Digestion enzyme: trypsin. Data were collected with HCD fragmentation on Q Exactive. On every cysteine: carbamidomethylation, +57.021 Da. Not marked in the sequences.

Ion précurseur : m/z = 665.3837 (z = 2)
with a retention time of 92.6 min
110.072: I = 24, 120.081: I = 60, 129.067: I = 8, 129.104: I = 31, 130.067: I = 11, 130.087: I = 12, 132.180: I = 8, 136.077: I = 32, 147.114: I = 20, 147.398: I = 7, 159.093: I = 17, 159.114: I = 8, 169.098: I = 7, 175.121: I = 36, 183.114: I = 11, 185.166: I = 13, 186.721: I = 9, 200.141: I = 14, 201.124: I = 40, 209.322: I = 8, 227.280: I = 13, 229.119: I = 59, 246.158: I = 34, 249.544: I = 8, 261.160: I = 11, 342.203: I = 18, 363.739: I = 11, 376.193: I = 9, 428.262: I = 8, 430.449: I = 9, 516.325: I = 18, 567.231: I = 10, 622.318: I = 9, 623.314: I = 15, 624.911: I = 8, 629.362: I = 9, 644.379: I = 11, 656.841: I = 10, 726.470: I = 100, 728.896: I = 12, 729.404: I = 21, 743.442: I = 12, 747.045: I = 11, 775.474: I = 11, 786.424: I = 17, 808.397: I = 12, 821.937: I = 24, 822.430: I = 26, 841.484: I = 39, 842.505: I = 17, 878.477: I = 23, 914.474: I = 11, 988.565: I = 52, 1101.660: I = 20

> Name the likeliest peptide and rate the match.
DLLFDPLGGVKR
Posterior probability: 0.99

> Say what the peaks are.
175.121 (y1) | 516.325 (y5) | 726.470 (y7) | 363.739 (y7^2) | 841.484 (y8) | 988.565 (y9) | 1101.660 (y10) | 229.119 (b2) | 342.203 (b3) | 201.124 (a2) | 261.160 (int. LF) | 376.193 (int. LFD) | 120.081 (Imm-F)

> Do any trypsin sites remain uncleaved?
Number missed: 1, directly after K11.

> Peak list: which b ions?
b2 and b3.

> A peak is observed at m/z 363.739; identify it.
m/z 363.739 corresponds to y7^2, i.e. the last 7 residues (PLGGVKR), charge 2+.